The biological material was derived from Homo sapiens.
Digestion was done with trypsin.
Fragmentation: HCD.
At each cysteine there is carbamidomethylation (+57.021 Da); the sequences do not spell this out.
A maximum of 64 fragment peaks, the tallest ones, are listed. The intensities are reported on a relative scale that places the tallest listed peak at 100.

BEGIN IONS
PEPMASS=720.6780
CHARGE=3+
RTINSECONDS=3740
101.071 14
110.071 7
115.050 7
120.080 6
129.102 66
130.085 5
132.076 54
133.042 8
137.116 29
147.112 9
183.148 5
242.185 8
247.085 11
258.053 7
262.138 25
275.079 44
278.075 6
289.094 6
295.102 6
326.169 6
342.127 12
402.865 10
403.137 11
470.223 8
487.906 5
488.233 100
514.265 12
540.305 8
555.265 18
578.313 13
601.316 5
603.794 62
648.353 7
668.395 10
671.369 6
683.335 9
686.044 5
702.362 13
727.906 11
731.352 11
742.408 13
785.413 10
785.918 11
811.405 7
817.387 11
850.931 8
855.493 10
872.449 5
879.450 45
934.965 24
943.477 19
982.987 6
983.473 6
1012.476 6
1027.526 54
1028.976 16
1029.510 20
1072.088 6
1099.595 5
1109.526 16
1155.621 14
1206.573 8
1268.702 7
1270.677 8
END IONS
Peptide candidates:
  NCQGMDSVIKPLDTIPEDK | 0.99
Elemental formula: C90H150N24O33S2 | Monoisotopic mass: 2159.0239 Da | Backbone bonds with an ion: 14 of 18 | Organism: Homo sapiens | Measured neutral mass: 2159.012 Da
Interpreted peaks:
y1	147.112
y2	262.138
y4	488.233
y5	601.316
y6	702.362
y7	817.387
y9	1027.526
y9 2+	514.265
y10	1155.621
y10 2+	578.313
y11	1268.702
y13 2+	727.906
y14 2+	785.413
y15 2+	850.931
y16 2+	879.450
y17 2+	943.477
b2	275.079
b3	403.137
y1-H2O	129.102
y1-NH3	130.085
y4-H2O	470.223
y17-NH3 2+	934.965
b2-NH3	258.053
a2	247.085
int IK	242.185
int CQ	289.094
int PLD	326.169
int PED	342.127
imm. Q	101.071
imm. C(cam)	133.042
y14 2+ isotope	785.918